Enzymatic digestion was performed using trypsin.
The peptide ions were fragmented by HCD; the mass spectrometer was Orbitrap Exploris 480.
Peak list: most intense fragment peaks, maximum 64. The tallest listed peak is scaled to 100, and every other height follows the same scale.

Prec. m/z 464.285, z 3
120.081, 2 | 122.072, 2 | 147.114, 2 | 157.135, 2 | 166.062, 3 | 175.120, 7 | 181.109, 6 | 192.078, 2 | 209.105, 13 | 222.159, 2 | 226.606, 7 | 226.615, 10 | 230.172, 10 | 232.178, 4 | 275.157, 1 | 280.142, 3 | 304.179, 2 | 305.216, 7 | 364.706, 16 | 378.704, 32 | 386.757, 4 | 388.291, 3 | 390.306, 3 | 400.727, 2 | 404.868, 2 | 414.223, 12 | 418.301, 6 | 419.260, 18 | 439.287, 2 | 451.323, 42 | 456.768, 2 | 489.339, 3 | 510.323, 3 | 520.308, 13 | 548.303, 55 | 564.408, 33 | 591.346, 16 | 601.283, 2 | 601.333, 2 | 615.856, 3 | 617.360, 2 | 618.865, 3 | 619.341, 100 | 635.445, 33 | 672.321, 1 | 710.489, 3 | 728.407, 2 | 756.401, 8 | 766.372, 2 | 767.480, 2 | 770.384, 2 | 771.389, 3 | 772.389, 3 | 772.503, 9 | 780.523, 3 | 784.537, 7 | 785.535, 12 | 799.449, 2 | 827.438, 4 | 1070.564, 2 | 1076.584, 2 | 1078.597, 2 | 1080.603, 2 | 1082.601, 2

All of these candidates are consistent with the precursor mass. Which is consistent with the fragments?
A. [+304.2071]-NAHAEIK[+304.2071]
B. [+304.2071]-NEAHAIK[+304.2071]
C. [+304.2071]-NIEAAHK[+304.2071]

B fits best.

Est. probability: 99%
Peaks accounted for: {"internal-AH-CO": 181.11, "internal-AH": 209.11, "internal-AHA": 280.14, "tag ion": 305.22, "b(4)^2": 378.70, "y(4)^2": 386.76, "b(5)^2": 414.22, "b(1)": 419.26, "y(1)": 451.32, "a(2)": 520.31, "b(2)": 548.30, "y(2)": 564.41, "a(3)": 591.35, "b(3)-H2O": 601.33, "b(3)": 619.34, "y(3)": 635.45, "a(4)": 728.41, "b(4)": 756.40, "y(4)": 772.50, "a(5)": 799.45, "b(5)": 827.44}